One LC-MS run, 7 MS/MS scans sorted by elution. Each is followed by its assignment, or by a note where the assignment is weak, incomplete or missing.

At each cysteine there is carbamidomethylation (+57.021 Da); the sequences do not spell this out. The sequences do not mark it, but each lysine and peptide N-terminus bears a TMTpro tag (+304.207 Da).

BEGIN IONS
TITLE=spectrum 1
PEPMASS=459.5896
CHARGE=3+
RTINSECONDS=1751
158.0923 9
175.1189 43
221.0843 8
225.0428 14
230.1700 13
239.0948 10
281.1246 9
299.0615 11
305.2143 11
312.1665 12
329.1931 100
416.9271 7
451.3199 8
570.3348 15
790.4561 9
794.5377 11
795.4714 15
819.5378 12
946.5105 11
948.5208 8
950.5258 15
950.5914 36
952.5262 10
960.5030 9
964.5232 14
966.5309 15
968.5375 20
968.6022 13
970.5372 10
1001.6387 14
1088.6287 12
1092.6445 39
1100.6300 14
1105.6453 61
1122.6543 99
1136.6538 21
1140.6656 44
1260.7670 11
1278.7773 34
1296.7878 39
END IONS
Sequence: KGSS(+79.97)PGR
Probability correct: 0.85
Could also be: KGS(+79.97)SPGR (0.10)
These differ only in where the modification sits.
Theoretical neutral mass: 1375.7470 Da | Error: -0.0 ppm | Matched intensity: 26% | Protein: Serine/arginine repetitive matrix protein 1 (Srrm1, Q52KI8) | Location: 681-687
What each peak is, assuming the first: 329.1931 -> y3; 175.1189 -> y1; 950.5914 -> b4-H3PO4; 312.1665 -> y3-NH3; 305.2143 -> intact tag; 794.5377 -> b2; 158.0923 -> y1-NH3

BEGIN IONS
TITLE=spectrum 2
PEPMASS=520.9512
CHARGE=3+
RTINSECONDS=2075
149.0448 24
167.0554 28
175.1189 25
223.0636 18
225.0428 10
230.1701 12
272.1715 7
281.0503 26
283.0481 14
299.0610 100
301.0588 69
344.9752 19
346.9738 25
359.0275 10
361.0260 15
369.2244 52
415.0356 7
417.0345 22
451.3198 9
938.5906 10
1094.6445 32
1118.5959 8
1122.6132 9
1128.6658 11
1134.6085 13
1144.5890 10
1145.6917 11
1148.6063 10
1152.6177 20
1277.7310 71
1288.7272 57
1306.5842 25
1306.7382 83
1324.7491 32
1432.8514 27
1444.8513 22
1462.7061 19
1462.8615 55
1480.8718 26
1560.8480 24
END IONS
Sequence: KSNSS(+79.97)PPR
Probability correct: 0.90
Could also be: KSNS(+79.97)SPPR (0.10)
These differ only in where the modification sits.
Theoretical neutral mass: 1559.8318 Da | Error: -0.0 ppm | Matched intensity: 19% | Protein: E3 ubiquitin-protein ligase RBBP6 (Rbbp6, P97868) | Location: 1531-1538
What each peak is, assuming the first: 1288.7272 -> b7-H3PO4; 369.2244 -> y3; 1094.6445 -> b5-H3PO4; 175.1189 -> y1; 1560.8480 -> precursor; 938.5906 -> b3; 272.1715 -> y2

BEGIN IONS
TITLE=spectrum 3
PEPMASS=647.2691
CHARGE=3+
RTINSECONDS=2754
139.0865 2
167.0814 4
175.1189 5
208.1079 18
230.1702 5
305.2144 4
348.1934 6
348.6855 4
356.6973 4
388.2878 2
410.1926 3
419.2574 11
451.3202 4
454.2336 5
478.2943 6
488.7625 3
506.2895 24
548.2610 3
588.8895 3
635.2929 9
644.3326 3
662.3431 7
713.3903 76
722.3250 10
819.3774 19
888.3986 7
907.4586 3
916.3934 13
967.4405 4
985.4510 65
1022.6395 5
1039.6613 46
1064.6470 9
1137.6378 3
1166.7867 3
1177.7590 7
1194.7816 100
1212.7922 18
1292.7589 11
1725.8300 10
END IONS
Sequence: NSSS(+79.97)PPS(+79.97)PSSMNQR
Probability correct: 0.75
Could also be: NSS(+79.97)SPPS(+79.97)PSSMNQR (0.25)
These differ only in where the modification sits.
Protein: Interferon regulatory factor 2-binding protein 2 (Irf2bp2, E9Q1P8) | Location: 437-450
What each peak is, assuming the first: 985.4510 -> y9-H3PO4; 506.2895 -> b2; 819.3774 -> y7; 419.2574 -> b1; 722.3250 -> y6; 635.2929 -> y5; 662.3431 -> b4-H3PO4; 888.3986 -> y8-H3PO4; 478.2943 -> a2; 175.1189 -> y1; 305.2144 -> intact tag; 410.1926 -> y7(2+); 548.2610 -> y4

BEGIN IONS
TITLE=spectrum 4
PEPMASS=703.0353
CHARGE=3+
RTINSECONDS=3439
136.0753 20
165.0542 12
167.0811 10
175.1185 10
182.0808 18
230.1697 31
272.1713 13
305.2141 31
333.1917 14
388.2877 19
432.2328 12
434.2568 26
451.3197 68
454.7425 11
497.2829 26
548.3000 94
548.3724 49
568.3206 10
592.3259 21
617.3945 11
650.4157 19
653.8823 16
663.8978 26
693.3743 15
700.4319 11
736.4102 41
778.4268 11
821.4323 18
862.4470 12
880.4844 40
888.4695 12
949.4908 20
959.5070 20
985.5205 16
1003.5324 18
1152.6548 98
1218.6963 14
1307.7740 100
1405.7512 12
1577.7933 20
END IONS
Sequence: EGTTQQLQTTS(+79.97)PK
Probability correct: 0.85
Could also be: EGTTQQLQT(+79.97)TSPK (0.05); EGTTQQLQTT(+79.97)SPK (0.05)
These differ only in where the modification sits.
Theoretical neutral mass: 2106.0855 Da | Error: -0.7 ppm | Matched intensity: 25% | Protein: RNA-binding protein 26 (Rbm26, Q6NZN0) | Location: 611-623
What each peak is, assuming the first: 451.3197 -> y1; 548.3724 -> y2; 305.2141 -> intact tag; 434.2568 -> b1; 592.3259 -> b3; 949.4908 -> b6; 821.4323 -> b5; 693.3743 -> b4; 617.3945 -> y3-H3PO4

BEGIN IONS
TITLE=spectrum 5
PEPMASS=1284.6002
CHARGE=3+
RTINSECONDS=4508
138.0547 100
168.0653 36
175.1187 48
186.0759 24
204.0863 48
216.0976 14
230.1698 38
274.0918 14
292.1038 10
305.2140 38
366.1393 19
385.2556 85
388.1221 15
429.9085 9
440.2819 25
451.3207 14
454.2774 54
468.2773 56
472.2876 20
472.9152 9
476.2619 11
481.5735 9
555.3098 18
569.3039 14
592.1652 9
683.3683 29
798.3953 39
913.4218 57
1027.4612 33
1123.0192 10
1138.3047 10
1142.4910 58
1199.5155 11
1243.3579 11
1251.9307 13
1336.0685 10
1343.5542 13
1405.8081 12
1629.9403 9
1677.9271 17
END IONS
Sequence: YSQDDNDGGSSSSGASSVAGSQGTVFKDS(+79.97)PLR
Probability correct: 0.80
Could also be: YSQDDNDGGSSSSGASSVAGSQGT(+79.97)VFKDSPLR (0.05)
These differ only in where the modification sits.
What each peak is, assuming the first: 385.2556 -> y3; 1142.4910 -> b7; 913.4218 -> b5; 468.2773 -> b1; 454.2774 -> y4-H3PO4; 175.1187 -> y1; 798.3953 -> b4; 305.2140 -> intact tag; 1027.4612 -> b6; 683.3683 -> b3; 440.2819 -> a1; 555.3098 -> b2; 1677.9271 -> y13-H3PO4; 569.3039 -> y5-H3PO4; 216.0976 -> internal SQ; 1251.9307 -> precursor-H3PO4(3+); 1343.5542 -> b10; 1405.8081 -> y10-H3PO4; 1199.5155 -> b8

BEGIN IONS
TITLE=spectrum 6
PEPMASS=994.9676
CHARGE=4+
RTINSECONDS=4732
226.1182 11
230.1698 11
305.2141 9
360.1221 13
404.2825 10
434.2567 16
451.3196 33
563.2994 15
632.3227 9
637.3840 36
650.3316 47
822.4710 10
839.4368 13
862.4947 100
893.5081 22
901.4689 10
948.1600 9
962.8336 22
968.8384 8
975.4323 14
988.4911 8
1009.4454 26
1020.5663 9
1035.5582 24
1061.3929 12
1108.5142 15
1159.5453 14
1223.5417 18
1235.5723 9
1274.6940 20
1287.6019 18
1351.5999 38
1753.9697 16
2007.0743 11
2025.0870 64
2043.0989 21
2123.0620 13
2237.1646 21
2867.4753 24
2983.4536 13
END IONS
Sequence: EESPM(+15.99)DVDQPS(+79.97)PSAQDTQSIVISDGTPQGEK
Probability correct: 0.40
Could also be: EESPM(+15.99)DVDQPSPSAQDTQSIVIS(+79.97)DGTPQGEK (0.15); EESPM(+15.99)DVDQPSPS(+79.97)AQDTQSIVISDGTPQGEK (0.15); EESPM(+15.99)DVDQPSPSAQDTQS(+79.97)IVISDGTPQGEK (0.15)
These differ only in where the modification sits.
What each peak is, assuming the first: 862.4947 -> y5; 650.3316 -> b3; 1351.5999 -> b9; 637.3840 -> y3; 451.3196 -> y1; 1009.4454 -> b6; 1223.5417 -> b8; 1287.6019 -> b9-CH4SO; 434.2567 -> b1; 563.2994 -> b2; 1108.5142 -> b7; 1159.5453 -> b8-CH4SO; 360.1221 -> internal PM(+15.99)D; 226.1182 -> internal QP; 305.2141 -> intact tag; 1020.5663 -> y7; 632.3227 -> b3-H2O

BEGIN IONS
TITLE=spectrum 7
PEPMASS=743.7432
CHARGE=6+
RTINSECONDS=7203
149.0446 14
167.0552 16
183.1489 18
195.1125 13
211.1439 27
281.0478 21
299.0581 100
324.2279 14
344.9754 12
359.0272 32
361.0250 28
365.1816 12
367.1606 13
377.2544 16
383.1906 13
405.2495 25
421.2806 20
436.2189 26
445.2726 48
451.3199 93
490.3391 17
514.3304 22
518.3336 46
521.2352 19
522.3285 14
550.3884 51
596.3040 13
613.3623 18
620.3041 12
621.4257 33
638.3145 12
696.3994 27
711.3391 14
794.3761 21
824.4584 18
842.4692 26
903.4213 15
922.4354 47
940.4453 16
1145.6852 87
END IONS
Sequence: AS(+79.97)PATQPPPLLPPSTPGPDATVVGSAPTPLLPPSATAAVK
Probability correct: 0.60
What each peak is: 451.3199 -> y1; 1145.6852 -> y9; 550.3884 -> y2; 445.2726 -> b2-H3PO4; 922.4354 -> b6-H2O; 518.3336 -> internal PPPLL; 621.4257 -> y3; 211.1439 -> internal PL; 842.4692 -> b6-H3PO4; 405.2495 -> internal PPPL; 794.3761 -> b5-H2O; 421.2806 -> internal PPLL; 183.1489 -> internal PL-CO; 613.3623 -> b4-H3PO4; 940.4453 -> b6; 711.3391 -> b4; 324.2279 -> internal PLL; 522.3285 -> internal PTPLL; 367.1606 -> internal PGPD; 195.1125 -> internal PP; 383.1906 -> internal PPST

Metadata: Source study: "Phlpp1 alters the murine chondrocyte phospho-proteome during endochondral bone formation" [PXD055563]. The material is from Mus musculus. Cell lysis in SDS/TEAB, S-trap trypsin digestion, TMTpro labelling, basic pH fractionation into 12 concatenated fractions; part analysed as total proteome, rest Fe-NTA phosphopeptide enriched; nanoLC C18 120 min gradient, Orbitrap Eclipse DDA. Sample conditions: material: chondrocytes; extract: phosphopeptide enriched (Fe-NTA); fraction: 05. The proteins underwent trypsin digestion.